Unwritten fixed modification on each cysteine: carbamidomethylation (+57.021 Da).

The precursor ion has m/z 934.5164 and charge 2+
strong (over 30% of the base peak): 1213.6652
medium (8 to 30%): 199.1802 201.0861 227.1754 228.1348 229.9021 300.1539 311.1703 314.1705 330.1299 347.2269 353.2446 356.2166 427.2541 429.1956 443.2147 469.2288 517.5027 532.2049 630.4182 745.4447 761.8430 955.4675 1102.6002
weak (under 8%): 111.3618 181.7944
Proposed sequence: LLEAEVPEIEDGLISIK (prob. 0.90)
Modifications: none
Molecular formula: C84H142N18O29
Calculated monoisotopic mass: 1867.0190 Da
Explained intensity: 74%
Cleavages seen: 7 of 16
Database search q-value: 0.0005
Observed mass: 1867.018 Da
Order not fixed by the main ion series: E5-V6, P7-E10, G12-I14, S15-K17
Assigned peaks:
1213.6652 → y11
199.1802 → a2
330.1299 → internal EAE
443.2147 → internal LEAE
745.4447 → y7
630.4182 → y6
347.2269 → y3
314.1705 → internal LEA
227.1754 → b2
356.2166 → b3
469.2288 → internal PEIE
427.2541 → b4
201.0861 → internal EA
300.1539 → internal AEV
429.1956 → internal EAEV

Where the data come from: Sample species: Prevotella intermedia ATCC 25611 = DSM 20706. The peptides come from proteins digested with trypsin. Source instrument: Orbitrap Fusion Lumos.